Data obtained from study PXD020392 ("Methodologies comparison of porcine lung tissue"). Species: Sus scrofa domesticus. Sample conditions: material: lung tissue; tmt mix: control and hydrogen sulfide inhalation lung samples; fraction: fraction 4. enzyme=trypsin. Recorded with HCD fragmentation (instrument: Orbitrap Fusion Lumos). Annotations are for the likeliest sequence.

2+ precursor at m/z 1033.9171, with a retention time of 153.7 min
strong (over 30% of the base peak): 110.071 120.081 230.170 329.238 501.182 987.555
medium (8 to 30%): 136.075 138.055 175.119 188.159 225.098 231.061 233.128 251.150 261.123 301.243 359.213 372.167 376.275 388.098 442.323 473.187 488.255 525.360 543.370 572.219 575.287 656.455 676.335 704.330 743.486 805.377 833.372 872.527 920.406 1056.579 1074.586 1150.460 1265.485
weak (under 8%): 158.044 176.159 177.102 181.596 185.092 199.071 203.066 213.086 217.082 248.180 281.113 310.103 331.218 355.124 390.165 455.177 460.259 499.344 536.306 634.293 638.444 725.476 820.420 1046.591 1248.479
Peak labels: 120.081 imm F | 230.170 cleaved tag | 281.113 y2 | 331.218 a1 | 359.213 b1 | 460.259 a2 | 488.255 b2 | 575.287 b3 | 676.335 a4 | 704.330 b4 | 805.377 a5 | 833.372 b5 | 920.406 b6 | 1150.460 b8 | 1265.485 b9
First choice: [TMT6plex]-EESEESDDDM[Oxidation]GFGLFD
Certainty: confident, 99%
Mods: a TMT 6/10/11-plex tag on the N-terminus and oxidation on M10; Calculated monoisotopic mass: 2065.8149 Da; Error: +2.3 ppm; Matched intensity: 32%; Cleavages seen: 9 of 15; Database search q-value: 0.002